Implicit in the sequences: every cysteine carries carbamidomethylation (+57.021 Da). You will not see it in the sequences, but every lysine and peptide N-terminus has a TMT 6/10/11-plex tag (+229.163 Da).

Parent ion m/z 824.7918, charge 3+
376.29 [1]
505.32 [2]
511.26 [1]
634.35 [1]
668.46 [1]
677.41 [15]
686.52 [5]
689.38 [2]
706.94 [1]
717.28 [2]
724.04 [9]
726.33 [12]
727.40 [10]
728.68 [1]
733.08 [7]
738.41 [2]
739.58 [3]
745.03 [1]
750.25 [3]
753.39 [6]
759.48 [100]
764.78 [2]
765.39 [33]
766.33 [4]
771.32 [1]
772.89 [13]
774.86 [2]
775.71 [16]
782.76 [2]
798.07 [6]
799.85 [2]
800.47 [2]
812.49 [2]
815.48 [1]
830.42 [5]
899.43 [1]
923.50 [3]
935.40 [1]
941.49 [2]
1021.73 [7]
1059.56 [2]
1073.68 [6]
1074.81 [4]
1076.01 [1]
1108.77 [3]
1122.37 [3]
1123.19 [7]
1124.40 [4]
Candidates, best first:
* AKS[Phospho]PVPKS[Phospho]PVEEK [high, 99%]
PTMs: phosphorylation on S3 and phosphorylation on S8
Mass error: -3.1 ppm
Backbone bonds with an ion: 2 of 12
Source protein: Neurofilament medium polypeptide (NEFM, P07197)
Location: 613-625
Protein's organism: Homo sapiens
Observed mass: 2471.354 Da
Annotation: y5+ (830.42) | y8++ (726.33) | b5+ (1021.73) | y5-H2O+ (812.49) | y8-H3PO4++ (677.41) | b5-H3PO4+ (923.50) | b8-H3PO4++ (772.89) | y10-H3PO4++ or y9++ (775.71)

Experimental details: Organism: Homo sapiens. Experimental condition: strain: HEK293T; material: cells; extract: phosphopeptide enrichment (Fe-NTA); fraction: 6. The proteins were cleaved with trypsin. Instrument: Orbitrap Fusion Lumos (fragmentation by CID). Fragment tolerance: 0.5 m/z.